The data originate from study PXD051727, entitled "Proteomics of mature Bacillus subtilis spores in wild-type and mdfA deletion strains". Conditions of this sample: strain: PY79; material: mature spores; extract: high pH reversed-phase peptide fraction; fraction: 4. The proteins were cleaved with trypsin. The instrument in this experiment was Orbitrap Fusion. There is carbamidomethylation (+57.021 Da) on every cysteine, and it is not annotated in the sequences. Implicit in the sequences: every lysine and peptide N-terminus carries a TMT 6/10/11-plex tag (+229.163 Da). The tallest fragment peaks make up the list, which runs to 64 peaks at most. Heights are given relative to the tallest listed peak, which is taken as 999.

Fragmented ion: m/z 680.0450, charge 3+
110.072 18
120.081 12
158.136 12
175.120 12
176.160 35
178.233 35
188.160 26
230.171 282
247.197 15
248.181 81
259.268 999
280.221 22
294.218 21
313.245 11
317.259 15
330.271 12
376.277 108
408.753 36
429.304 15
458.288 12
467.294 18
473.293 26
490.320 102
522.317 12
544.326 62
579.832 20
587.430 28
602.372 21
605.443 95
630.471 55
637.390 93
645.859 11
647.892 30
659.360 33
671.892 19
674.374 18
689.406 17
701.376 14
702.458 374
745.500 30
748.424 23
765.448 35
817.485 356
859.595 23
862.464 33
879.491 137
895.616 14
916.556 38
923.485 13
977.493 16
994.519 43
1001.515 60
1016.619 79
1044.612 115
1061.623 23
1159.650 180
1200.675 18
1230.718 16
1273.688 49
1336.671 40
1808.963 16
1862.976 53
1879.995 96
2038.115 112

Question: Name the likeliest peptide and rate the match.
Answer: KN[+0.9840]DVQN[+0.9840]NQFNK (secure, 98%)

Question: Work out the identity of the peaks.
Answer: {"702.458": "b2+", "817.485": "b3+", "230.171": "cleaved tag", "1159.650": "b6+", "879.491": "y5+", "1044.612": "b5+", "2038.115": "precursor+", "376.277": "y1+", "490.320": "y2+", "637.390": "y3+", "1016.619": "a5+", "1273.688": "b7+", "994.519": "y6+", "1336.671": "y9+", "916.556": "b4+", "765.448": "y4+", "862.464": "y5-NH3+", "587.430": "b1+", "473.293": "y2-NH3+", "748.424": "y4-NH3+", "294.218": "b1++", "674.374": "precursor-NH3+++", "977.493": "y6-NH3+", "701.376": "b8++", "120.081": "immonium F"}

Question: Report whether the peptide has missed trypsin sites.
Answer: The missed-cleavage count is 1, with no cut after K1.

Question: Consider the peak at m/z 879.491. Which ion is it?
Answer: The annotation at m/z 879.491 is y5+, which stands for the last 5 residues (NQFNK), charge 1+.